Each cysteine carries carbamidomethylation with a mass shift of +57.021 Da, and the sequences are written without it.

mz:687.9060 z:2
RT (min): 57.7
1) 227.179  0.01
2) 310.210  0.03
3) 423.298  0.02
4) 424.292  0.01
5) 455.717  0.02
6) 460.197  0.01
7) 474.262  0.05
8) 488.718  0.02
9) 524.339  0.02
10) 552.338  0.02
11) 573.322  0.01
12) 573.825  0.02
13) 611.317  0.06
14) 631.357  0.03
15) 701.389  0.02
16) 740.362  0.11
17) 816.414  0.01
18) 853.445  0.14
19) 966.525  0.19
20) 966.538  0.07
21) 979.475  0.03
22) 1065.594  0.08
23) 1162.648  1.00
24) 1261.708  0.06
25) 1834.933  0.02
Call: IVPVLLEHGLER (0.99)
Mods: none; Chemical formula: C63H107N17O17; Theoretical neutral mass: 1373.8031 Da; Precursor mass error: -4.1 ppm; Explained intensity: 85%; Cleavages seen: 8 of 11; Taxon: Bos taurus
What each peak is: {"y4": 474.262, "y5": 611.317, "y6": 740.362, "y7": 853.445, "y8": 966.525, "y9": 1065.594, "y10": 1162.648, "y11": 1261.708, "y11 2+": 631.357, "b3": 310.210}

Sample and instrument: Sample source (organism): Bos taurus. Conditions of this sample: strain: Holstein (donor dams); material: pooled embryos; setting: developed in vivo; time: blastocyst. The proteins had been digested by trypsin. The mass spectrometer used for acquisition was timsTOF Pro.